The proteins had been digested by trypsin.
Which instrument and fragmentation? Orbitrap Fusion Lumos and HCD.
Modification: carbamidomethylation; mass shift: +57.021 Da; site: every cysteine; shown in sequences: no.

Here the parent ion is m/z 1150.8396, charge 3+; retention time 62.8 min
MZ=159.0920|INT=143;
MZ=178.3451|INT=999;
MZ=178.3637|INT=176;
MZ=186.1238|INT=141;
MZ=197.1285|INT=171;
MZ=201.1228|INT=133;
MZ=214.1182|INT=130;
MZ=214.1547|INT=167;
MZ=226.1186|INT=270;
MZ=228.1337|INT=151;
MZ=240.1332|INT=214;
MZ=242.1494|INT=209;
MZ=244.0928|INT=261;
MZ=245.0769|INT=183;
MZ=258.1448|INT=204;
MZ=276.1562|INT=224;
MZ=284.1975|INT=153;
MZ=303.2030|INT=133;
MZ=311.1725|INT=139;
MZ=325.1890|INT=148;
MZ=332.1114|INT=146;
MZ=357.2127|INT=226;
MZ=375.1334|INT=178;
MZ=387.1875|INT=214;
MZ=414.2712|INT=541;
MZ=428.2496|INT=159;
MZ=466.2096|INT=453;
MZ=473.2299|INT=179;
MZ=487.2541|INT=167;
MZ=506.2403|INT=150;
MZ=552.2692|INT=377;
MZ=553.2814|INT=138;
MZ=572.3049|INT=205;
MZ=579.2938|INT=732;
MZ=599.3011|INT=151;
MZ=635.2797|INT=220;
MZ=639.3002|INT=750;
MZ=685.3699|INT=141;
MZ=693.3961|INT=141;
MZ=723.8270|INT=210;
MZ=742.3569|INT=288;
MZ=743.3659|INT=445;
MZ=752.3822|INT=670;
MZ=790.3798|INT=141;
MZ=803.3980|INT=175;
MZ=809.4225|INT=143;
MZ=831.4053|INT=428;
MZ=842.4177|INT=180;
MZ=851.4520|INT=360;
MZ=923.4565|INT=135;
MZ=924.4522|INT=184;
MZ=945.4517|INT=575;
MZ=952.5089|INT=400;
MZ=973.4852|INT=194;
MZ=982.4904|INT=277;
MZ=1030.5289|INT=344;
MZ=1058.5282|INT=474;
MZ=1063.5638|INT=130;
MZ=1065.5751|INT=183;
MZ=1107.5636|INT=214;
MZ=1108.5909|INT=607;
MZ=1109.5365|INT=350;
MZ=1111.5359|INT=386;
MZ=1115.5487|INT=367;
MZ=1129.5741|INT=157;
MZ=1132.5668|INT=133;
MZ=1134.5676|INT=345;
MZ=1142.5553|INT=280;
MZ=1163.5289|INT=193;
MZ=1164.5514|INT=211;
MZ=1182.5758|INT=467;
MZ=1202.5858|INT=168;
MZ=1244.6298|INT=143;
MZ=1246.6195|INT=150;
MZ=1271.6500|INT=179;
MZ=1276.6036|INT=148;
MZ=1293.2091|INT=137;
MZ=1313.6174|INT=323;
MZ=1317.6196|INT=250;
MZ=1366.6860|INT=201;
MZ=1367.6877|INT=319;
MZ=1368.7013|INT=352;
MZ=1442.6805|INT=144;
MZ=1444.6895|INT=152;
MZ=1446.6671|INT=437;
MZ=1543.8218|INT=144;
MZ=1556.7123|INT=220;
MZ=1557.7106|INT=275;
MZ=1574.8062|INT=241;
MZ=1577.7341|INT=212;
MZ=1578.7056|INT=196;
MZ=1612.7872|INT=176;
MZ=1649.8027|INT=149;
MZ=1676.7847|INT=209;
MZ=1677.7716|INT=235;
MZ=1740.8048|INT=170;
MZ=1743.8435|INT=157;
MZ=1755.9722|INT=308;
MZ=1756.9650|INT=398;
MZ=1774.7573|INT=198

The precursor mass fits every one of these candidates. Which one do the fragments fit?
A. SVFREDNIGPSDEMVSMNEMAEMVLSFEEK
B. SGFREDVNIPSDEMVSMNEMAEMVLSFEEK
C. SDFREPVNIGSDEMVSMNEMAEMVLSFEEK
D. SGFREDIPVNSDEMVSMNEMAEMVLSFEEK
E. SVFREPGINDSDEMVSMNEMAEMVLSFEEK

Answer C: SDFREPVNIGSDEMVSMNEMAEMVLSFEEK.

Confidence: 90%
Marked peaks: 276.1562 -> y2; 552.2692 -> y4; 639.3002 -> y5; 752.3822 -> y6; 851.4520 -> y7; 982.4904 -> y8; 1111.5359 -> y9; 1182.5758 -> y10; 1313.6174 -> y11; 1442.6805 -> y12; 1556.7123 -> y13; 1774.7573 -> y15; 506.2403 -> b4; 635.2797 -> b5; 831.4053 -> b7; 945.4517 -> b8; 473.2299 -> b8²⁺; 1058.5282 -> b9; 1115.5487 -> b10; 1202.5858 -> b11; 1317.6196 -> b12; 1446.6671 -> b13; 723.8270 -> b13²⁺; 1676.7847 -> b15; 258.1448 -> y2-H2O; 387.1875 -> y3-H2O; 1164.5514 -> y10-H2O; 1030.5289 -> a9; 311.1725 -> internal PVN; 332.1114 -> internal SDE; 375.1334 -> internal MNE; 1557.7106 -> y13 M+1